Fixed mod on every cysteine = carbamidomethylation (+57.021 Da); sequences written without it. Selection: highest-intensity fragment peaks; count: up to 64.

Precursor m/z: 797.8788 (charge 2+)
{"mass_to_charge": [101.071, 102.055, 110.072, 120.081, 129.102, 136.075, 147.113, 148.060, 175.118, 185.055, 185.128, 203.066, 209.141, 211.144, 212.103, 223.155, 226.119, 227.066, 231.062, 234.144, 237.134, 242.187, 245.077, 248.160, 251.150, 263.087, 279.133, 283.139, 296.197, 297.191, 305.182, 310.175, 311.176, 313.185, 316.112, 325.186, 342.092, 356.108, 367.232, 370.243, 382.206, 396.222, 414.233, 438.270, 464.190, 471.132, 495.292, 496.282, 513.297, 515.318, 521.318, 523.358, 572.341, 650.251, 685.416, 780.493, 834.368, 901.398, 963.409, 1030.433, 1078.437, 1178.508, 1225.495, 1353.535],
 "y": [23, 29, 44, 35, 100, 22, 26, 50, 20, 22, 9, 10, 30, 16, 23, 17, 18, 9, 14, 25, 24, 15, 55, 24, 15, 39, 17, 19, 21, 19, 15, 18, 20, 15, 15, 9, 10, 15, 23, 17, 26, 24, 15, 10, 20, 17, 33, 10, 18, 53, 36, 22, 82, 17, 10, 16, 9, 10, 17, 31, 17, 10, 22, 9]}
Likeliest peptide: LKQFDEAIADCER
Est. probability: 90%
Elemental formula: C67H107N19O24S
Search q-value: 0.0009
From protein: DNAJ domain-containing protein (NCU00170, Q7RXN8)
Order not shown by the fragments: L1-K2, A7-I8, A9-D10, C11-E12
Fragment annotation:
m/z 175.118: y(1)
m/z 464.190: y(3)
m/z 650.251: y(5)
m/z 834.368: y(7)
m/z 963.409: y(8)
m/z 1078.437: y(9)
m/z 1225.495: y(10)
m/z 242.187: b(2)
m/z 370.243: b(3)
m/z 101.071: Q immonium
m/z 102.055: E immonium
m/z 120.081: F immonium

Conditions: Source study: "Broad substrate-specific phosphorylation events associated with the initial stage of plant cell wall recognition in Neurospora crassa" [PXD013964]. Derived from Neurospora crassa. Recorded for this sample: strain: FGSC 2489; genotype: wild type; medium: Vogel's salts, pre-grown on 2% sucrose; treatment: glucomannodextrins; dose: 2 mM; time: 2 minute. Protein cleavage by trypsin. Run on Q Exactive.